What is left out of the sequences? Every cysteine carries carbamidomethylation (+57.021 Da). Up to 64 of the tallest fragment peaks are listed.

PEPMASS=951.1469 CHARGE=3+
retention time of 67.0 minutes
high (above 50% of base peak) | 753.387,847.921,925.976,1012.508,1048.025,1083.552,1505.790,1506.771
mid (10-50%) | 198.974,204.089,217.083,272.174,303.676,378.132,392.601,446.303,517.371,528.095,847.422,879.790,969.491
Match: SEIGGELAASSGVSTPGSVGHDIITEQPR, 90%
Mods: none
Molecular formula: C119H195N35O46
Error: +6.8 ppm
Matched intensity: 53%
Bond coverage: 7 of 28
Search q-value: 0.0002
Protein match: Huntingtin (Htt, P42859)
Taxon: Mus musculus
Precursor neutral mass: 2850.419 Da
Order not shown by the fragments: S1-E2, I3-L7, S10-V13, S14-T15, P16-Q27, P28-R29
Peak labels:
| m/z | ion |
|---|---|
| 272.174 | y2 |
| 1505.790 | y14 |
| 753.387 | y14^2 |
| 847.422 | y16^2 |
| 1012.508 | y20^2 |
| 1048.025 | y21^2 |
| 1083.552 | y22^2 |
| 217.083 | b2 |
| 847.921 | y16^2+i |

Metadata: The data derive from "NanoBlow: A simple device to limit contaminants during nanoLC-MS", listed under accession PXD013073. Derived from Mus musculus. Sample conditions: material: brain tryptic digest; dose: 100 ng peptide injected. The proteins were cleaved with trypsin. MS2 spectra: HCD, acquired on Q Exactive.